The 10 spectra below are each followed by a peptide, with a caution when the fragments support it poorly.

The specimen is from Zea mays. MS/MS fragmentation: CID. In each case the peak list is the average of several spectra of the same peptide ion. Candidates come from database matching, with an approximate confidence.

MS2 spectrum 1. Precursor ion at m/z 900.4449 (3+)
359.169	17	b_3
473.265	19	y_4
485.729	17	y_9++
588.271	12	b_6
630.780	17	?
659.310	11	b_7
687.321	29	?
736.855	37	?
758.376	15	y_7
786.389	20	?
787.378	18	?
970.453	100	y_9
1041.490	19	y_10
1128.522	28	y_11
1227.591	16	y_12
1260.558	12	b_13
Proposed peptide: NMITGAAQMDGGILVVSAPDGPMPQTK
Certainty: 90%
Share of listed intensity explained: 69%

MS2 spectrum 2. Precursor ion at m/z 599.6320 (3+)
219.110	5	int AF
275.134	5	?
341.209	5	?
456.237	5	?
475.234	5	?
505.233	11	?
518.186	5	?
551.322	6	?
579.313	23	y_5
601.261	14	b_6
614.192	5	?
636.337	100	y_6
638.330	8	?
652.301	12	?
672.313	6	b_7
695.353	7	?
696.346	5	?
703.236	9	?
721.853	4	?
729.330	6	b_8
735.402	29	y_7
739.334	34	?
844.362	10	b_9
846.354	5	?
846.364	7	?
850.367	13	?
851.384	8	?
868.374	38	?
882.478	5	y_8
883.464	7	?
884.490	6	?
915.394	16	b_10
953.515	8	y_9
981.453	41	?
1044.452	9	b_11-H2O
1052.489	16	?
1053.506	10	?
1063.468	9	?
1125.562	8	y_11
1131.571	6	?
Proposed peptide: LVDTN[Deamidated]GAGDAFVGGFLSR
Certainty: 90%
Share of listed intensity explained: 45%

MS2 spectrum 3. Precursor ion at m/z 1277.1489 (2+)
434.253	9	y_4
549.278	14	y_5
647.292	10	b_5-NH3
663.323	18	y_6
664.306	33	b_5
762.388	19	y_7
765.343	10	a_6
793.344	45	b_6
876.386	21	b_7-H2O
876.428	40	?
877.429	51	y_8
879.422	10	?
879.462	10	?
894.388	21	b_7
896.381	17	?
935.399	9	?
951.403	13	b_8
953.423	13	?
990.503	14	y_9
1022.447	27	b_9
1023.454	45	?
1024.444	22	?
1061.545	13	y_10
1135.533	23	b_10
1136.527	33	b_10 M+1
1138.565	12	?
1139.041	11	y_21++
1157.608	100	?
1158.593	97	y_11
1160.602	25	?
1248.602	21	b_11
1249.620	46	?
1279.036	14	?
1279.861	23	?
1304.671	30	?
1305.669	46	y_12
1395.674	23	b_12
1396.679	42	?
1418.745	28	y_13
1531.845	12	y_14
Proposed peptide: LYQMQETGALLFPAIN[Deamidated]VNDSVTK
Certainty: 98%
Share of listed intensity explained: 57%

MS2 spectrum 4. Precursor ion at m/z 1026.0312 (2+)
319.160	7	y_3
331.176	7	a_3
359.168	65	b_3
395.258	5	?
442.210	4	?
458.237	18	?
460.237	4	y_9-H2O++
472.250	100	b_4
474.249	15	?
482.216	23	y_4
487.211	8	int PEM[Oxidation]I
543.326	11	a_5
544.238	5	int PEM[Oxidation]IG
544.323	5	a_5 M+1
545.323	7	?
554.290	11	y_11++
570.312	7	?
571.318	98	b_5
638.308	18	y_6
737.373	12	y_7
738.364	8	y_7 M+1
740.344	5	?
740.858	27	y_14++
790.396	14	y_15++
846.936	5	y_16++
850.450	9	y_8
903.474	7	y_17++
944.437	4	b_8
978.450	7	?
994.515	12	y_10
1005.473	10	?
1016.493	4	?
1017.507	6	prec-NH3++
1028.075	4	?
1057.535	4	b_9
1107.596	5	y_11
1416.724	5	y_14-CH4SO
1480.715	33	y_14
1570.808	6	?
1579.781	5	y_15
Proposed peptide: NMIIVPEM[Oxidation]IGSIVGVYN[Deamidated]GK
Certainty: 99%
Share of listed intensity explained: 85%

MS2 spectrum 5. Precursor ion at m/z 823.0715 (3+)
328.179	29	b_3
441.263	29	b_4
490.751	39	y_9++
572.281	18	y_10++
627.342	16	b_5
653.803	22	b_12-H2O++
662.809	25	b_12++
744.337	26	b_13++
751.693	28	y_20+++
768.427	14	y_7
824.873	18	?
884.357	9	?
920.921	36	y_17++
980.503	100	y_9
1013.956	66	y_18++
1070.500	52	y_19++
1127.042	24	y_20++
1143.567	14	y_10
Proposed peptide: N[Deamidated]VIIWGNHSSSQYPDVNHATVK
Certainty: 90%
Share of listed intensity explained: 95% | Protein match: Malate dehydrogenase, cytoplasmic (Q08062) | Location: 181-202

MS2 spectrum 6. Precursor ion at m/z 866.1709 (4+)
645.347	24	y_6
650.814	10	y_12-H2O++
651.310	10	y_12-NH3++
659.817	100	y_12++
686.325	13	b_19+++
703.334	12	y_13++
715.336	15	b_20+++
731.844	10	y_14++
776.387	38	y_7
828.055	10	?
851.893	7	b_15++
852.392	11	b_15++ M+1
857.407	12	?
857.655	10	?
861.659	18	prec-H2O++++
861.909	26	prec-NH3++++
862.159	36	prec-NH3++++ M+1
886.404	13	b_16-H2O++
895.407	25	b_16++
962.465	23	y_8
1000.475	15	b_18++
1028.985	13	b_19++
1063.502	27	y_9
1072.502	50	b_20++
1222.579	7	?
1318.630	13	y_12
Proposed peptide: LHSFC[Carbamidomethyl]QSTGVHLTAYSPLGSPGTTWMN[Deamidated]GNVLK
Certainty: 70%
Could also be: LHSFC[Carbamidomethyl]QSTGVHLTAYSPLGSPGTTWMNGN[Deamidated]VLK 20%

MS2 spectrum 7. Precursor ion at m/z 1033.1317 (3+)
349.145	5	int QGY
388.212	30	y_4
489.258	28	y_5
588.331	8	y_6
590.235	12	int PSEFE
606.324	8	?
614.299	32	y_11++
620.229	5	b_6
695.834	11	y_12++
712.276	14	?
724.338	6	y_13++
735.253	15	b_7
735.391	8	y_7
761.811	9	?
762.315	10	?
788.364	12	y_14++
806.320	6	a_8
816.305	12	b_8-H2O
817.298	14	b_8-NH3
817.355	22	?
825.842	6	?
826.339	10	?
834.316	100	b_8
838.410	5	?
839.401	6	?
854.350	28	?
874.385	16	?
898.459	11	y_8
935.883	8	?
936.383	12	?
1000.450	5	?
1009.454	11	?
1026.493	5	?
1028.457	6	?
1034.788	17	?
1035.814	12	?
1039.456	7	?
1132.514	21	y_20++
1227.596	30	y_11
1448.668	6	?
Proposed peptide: M[Oxidation]DATANDVPSEFEVQGYPTMYFVTPSGK
Certainty: 90%
Share of listed intensity explained: 62%

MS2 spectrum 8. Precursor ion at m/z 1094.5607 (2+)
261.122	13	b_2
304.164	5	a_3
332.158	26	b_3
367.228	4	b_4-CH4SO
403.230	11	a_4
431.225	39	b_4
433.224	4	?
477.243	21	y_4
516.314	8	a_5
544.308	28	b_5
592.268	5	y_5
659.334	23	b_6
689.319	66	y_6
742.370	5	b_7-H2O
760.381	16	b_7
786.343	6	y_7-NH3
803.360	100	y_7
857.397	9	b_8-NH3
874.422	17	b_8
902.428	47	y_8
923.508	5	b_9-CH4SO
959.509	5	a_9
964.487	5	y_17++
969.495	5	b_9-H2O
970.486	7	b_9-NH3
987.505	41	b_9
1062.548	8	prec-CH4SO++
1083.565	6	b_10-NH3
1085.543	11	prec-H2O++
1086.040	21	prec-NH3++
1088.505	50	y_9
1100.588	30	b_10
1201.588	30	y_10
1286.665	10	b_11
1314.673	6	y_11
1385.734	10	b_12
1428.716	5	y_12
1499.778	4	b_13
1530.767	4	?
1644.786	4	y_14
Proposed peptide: M[Oxidation]LAVLDTNILWVNPDC[Carbamidomethyl]GLK
Certainty: 99%
Share of listed intensity explained: 99%

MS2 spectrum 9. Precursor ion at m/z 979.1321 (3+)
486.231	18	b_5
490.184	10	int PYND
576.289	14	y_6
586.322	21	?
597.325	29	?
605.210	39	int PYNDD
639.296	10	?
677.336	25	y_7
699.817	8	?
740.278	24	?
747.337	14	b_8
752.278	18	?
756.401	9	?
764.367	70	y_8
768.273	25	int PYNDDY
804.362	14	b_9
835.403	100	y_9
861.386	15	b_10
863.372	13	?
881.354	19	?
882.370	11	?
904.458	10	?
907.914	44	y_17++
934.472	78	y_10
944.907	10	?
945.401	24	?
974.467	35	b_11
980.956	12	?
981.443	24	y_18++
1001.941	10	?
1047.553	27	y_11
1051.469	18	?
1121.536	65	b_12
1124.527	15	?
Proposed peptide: M[Oxidation]APGIGGFGGLFPYNDDYLVASTDGVGTK
Certainty: 90%
Share of listed intensity explained: 70%

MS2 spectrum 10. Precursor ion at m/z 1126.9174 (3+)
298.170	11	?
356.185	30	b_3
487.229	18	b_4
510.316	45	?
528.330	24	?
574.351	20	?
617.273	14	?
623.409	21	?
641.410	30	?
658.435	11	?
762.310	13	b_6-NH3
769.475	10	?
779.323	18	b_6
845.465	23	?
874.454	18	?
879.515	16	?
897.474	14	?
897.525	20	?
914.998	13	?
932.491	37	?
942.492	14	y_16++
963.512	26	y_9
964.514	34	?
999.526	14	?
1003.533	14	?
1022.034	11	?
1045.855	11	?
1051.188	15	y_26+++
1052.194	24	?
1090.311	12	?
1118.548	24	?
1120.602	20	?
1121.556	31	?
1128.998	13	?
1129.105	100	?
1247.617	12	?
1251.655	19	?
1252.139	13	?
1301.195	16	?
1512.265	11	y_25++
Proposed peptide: NLQMEYVDLYLIHWPVC[Carbamidomethyl]LKPGPPELPTR
Certainty: 60%
Could also be: another sequence or form 40%